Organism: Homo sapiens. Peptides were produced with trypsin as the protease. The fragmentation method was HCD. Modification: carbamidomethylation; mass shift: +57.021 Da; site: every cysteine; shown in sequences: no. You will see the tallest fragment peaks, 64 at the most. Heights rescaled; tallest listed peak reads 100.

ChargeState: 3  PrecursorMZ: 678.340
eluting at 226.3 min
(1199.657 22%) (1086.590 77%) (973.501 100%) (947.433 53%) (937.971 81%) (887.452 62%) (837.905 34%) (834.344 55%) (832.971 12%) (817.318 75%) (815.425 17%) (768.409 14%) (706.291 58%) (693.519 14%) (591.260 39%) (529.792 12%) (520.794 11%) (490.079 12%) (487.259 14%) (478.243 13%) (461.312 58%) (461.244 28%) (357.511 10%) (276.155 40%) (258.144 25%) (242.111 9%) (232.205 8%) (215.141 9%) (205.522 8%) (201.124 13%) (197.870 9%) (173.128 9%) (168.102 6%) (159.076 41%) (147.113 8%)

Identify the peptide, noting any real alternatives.
* SATVTRLEDLLQDAQ(+0.98)DEK	confident, 99%

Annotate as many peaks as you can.
147.113 is y1 | 159.076 is b2 | 173.128 is int TV-CO | 201.124 is int TV | 242.111 is b3-H2O | 258.144 is y2-H2O | 276.155 is y2 | 478.243 is b9-H2O²⁺ | 487.259 is b9²⁺ | 591.260 is y5 | 706.291 is y6 | 817.318 is y7-NH3 | 834.344 is y7 | 837.905 is y14²⁺ | 887.452 is y15²⁺ | 937.971 is y16²⁺ | 947.433 is y8 | 973.501 is b9 | 1086.590 is b10 | 1199.657 is b11